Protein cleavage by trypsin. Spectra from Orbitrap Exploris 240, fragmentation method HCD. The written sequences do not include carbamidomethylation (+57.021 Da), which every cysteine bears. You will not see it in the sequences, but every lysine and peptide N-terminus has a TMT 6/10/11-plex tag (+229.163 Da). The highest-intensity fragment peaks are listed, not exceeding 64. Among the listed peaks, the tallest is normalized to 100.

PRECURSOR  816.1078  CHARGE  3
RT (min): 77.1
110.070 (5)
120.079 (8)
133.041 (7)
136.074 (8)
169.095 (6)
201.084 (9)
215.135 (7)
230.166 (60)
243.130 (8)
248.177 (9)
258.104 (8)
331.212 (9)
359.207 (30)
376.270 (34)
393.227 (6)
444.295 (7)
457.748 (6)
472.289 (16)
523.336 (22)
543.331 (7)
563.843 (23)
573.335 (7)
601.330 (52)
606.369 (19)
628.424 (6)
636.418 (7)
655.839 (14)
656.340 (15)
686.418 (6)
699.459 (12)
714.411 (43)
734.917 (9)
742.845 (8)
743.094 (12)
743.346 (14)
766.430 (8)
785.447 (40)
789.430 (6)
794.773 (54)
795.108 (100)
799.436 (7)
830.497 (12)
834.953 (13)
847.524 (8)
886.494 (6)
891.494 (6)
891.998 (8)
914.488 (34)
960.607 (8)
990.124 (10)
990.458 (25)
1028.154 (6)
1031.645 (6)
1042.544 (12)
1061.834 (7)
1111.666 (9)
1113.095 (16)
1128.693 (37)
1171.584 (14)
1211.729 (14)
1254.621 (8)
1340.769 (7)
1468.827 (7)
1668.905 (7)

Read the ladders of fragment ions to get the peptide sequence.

With a charge of 3+, the precursor at m/z 816.1078 amounts to 2445.302 Da as a neutral molecule.

Here is the y series, read from the C-terminus and starting from water plus a proton (19.018):
y1 376.270: +357.252 = K(+229.16)
y(n) 847.524: +471.254 = a gap, not read here
y(n) 960.607: +113.083 = L/I
y(n) 1031.645: +71.038 = A
y(n) 1128.693: +97.048 = P
From the last y ion to the whole peptide (MH+): 1317.62 = a gap, not read here

From a start of one proton (1.007), the b ions read from the N-terminal end:
b1 359.207: +358.200 = E with the terminal +229.16
b2 472.289: +113.082 = L/I
b3 601.330: +129.041 = E
b4 714.411: +113.081 = L/I
b5 785.447: +71.036 = A
b6 914.488: +129.041 = E
b7 1042.544: +128.056 = Q
b8 1171.584: +129.040 = E

The complement of y 1128.693 lies 147.04 from b 1171.584: M(+15.99)

Reading, N- to C-terminus: ELELAEQEM[Oxidation]PAL[471.254 Da]K (unresolved stretches are given as masses). Mass does not tell L from I, so L stands for either.

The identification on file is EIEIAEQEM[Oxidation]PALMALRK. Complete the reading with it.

MALR weighs 471.263, for the gap of 471.254.
Peptide mass: 2445.338 Da (calculated).

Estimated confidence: high, 99%
Matched peaks:
230.166,whole tag
331.212,a1
359.207,b1
376.270,y1
444.295,a2
472.289,b2
573.335,a3
601.330,b3
628.424,y3-17
686.418,a4
699.459,y4-17
714.411,b4
785.447,b5
794.773,prec-64^3
795.108,prec-64^3 isotope
830.497,y5-17
847.524,y5
886.494,a6
914.488,b6
960.607,y6
1031.645,y7
1042.544,b7
1111.666,y8-17
1128.693,y8
1171.584,b8
1211.729,y9-64
1254.621,b9-64
1340.769,y10-64
1468.827,y11-64
1668.905,y13-64